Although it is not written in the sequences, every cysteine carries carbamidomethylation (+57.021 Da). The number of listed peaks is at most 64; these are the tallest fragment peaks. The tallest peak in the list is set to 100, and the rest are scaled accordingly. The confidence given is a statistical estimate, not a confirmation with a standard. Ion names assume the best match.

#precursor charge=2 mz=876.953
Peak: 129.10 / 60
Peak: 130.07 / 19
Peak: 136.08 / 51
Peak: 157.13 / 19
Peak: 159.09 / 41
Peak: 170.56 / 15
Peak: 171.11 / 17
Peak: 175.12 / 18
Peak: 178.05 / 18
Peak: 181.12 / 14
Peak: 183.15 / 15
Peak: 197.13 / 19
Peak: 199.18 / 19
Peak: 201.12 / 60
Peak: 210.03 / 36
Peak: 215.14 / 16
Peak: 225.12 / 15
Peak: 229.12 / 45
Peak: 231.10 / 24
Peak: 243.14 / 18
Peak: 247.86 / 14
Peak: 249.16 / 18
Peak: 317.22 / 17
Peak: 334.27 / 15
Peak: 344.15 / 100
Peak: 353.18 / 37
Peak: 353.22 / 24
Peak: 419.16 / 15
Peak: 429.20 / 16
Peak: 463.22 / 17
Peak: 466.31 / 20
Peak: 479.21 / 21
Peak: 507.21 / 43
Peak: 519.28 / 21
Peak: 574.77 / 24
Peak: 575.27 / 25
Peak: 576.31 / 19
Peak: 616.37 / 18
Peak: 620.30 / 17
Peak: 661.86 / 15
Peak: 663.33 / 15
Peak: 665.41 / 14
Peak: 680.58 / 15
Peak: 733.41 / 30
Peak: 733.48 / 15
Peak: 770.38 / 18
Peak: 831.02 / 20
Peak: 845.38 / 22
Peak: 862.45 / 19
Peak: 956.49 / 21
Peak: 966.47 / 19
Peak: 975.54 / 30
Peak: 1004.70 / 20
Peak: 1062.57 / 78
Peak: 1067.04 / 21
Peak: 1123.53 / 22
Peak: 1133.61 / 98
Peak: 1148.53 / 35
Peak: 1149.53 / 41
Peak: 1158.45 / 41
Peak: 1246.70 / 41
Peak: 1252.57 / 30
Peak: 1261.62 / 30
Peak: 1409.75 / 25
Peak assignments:
136.08  imm. Y
201.12  a2
229.12  b2
317.22  y3
344.15  b3
463.22  int. DYLA
479.21  a4
507.21  b4
519.28  y5
620.30  b5
733.41  y7
862.45  y8
975.54  y9
1062.57  y10
1133.61  y11
1246.70  y12
1409.75  y13
Peptide: DLDYLASLETLDSGKL - 0.99
Modified residues: none
Matched intensity: 41%
Bonds covered: 10 of 15
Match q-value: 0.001
Termini: one end was not made by the enzyme
Residues whose order the peaks leave open: D1-L2, T10-L11, D12-S13, G14-L16

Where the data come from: Recorded for this sample: organism: Montipora capitata; material: skeletal matrix; treatment: non-bleached. Proteolytic enzyme: trypsin. Spectra were acquired by HCD fragmentation; the instrument was Q Exactive.